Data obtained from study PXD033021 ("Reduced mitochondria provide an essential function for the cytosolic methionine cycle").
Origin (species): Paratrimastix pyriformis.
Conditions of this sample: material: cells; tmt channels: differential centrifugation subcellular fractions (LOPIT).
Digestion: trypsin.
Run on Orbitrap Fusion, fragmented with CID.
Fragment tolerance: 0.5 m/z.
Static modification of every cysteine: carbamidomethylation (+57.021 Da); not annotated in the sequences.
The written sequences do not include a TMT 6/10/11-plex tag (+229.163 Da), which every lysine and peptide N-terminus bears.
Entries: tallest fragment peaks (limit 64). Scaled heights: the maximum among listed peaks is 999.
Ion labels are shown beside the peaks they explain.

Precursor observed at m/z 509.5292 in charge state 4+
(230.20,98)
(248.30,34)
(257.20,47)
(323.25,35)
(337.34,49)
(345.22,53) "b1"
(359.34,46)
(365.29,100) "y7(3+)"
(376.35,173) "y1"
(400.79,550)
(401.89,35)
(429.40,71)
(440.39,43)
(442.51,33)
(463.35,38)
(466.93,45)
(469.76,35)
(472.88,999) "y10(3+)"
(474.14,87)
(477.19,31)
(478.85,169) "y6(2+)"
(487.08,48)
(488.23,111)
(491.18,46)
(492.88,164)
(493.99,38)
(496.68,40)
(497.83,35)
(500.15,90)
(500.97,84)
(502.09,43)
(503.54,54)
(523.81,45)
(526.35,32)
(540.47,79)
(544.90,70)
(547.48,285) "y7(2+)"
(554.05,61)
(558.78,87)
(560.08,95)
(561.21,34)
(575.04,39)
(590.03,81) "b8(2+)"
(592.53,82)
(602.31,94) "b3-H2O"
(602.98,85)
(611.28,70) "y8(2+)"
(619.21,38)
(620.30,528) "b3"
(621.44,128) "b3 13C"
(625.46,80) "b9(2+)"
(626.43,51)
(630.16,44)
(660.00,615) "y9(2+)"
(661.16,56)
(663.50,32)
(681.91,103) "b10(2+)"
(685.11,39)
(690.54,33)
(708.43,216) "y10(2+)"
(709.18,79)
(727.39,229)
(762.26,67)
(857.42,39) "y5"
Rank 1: DQFPPQHVALCHK
Est. probability: 0.99
Modifications: only the fixed ones
Molecular formula: C86[13C]8H145N23[15N]2O23S
Calculated monoisotopic mass: 2034.0875 Da
Mass error: +0.1 ppm
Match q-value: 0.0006
Protein: Uncharacterized protein (PAPYR_11845, A0ABQ8U5D1)
Residues: 221-233
Organism: Paratrimastix pyriformis
Order not fixed by the main ion series: Q2-F3, C11-H12